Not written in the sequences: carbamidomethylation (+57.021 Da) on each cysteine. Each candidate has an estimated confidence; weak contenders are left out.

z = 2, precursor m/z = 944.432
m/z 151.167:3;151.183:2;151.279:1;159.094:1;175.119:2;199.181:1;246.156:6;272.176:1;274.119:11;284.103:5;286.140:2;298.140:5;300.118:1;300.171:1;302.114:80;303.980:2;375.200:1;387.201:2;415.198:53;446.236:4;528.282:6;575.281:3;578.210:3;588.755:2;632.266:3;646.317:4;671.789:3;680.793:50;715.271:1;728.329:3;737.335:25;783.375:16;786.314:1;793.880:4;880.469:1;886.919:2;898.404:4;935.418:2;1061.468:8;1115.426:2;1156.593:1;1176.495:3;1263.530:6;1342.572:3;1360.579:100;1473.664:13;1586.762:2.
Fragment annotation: y12 at 1360.579, b2 at 302.114, b3 at 415.198, y12 2+ at 680.793, y13 2+ at 737.335, y7 at 783.375, y13 at 1473.664, a2 at 274.119, y9 at 1061.468, y2 at 246.156, y11 at 1263.530, b4 at 528.282, b2-H2O at 284.103, y6 at 646.317, y8 at 898.404, y4 at 446.236, y14 2+ at 793.880, y10 at 1176.495, y12-H2O at 1342.572, y12-H2O 2+ at 671.789, y5 at 575.281, y13-H2O 2+ at 728.329, PSDYD internal at 578.210, y11 2+ at 632.266, y14 at 1586.762, prec-H2O 2+ at 935.418, y10 2+ at 588.755, y1 at 175.119, y15 2+ at 886.919, a3 at 387.201, WI internal at 300.171, WI-CO internal at 272.176, PSDYDH internal at 715.271, PSD internal at 300.118, y3 at 375.200, W immonium at 159.094
Rank 1: DWILPSDYDHAEAEAR
Certainty: 0.99
Formula: C83H118N22O29
Share of listed intensity explained: 95%
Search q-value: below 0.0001
Measured neutral mass: 1886.849 Da
Stretches of unproven order: none

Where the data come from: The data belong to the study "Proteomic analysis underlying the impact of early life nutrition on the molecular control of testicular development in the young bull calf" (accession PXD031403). Source species: Bos taurus. Conditions of this sample: material: testes parenchyma. Cleavage enzyme: trypsin. Spectra were recorded on Q Exactive using HCD fragmentation.